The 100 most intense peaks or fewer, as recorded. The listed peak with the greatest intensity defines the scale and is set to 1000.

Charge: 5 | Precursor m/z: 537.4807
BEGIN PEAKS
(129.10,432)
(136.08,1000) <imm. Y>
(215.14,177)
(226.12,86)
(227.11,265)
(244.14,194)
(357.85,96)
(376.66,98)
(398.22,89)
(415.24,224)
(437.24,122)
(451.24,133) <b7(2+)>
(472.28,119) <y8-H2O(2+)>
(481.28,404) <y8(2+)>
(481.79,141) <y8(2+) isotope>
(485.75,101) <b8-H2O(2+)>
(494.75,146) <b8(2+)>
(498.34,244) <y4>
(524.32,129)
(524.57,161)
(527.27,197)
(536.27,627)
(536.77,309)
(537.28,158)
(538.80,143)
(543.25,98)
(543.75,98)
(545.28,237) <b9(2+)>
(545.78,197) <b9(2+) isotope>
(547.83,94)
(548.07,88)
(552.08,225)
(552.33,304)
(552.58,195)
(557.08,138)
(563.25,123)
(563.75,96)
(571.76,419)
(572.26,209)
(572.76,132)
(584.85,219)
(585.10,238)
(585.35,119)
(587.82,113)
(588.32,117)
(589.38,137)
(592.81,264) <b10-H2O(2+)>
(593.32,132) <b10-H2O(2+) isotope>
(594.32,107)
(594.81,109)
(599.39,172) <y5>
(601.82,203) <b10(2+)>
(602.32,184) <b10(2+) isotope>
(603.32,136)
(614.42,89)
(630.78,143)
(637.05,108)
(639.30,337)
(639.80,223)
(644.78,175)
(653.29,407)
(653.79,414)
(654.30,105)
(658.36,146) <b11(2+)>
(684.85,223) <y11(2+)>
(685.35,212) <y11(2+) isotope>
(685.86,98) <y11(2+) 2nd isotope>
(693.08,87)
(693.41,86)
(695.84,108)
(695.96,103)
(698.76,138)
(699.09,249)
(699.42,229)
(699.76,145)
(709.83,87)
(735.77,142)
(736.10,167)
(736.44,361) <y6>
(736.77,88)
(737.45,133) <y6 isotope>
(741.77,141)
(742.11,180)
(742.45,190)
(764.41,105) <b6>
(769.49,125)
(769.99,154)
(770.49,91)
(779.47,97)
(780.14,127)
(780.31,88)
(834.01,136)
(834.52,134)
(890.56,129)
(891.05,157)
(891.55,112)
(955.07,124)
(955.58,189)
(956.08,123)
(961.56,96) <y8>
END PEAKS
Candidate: DLRHLEHSTIIYEDPQHTPLLR (prob. 90%)
Modified residues: none
Formula: C119H187N35O36
Calculated mass: 2682.3878 Da
Precursor mass error: -7.7 ppm
Explained intensity: 28%
Cleavages seen: 10 of 21
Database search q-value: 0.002
Protein: DDB1- and CUL4-associated factor 7 (LOC113497522, A0A7E5VX35)
Location: 218-239
Species: Trichoplusia ni
Neutral mass: 2682.367 Da

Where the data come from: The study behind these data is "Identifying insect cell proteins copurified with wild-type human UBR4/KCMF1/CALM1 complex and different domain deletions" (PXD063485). The sample is from Trichoplusia ni. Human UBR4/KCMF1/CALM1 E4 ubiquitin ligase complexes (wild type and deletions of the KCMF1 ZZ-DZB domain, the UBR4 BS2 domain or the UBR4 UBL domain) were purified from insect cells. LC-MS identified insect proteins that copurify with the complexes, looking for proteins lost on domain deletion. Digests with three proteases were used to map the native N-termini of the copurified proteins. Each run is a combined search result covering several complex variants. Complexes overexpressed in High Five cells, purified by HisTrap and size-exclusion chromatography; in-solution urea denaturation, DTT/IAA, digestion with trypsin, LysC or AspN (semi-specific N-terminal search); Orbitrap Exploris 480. For digestion, Asp-N was used. Spectra were acquired by HCD fragmentation; the instrument was Orbitrap Exploris 480.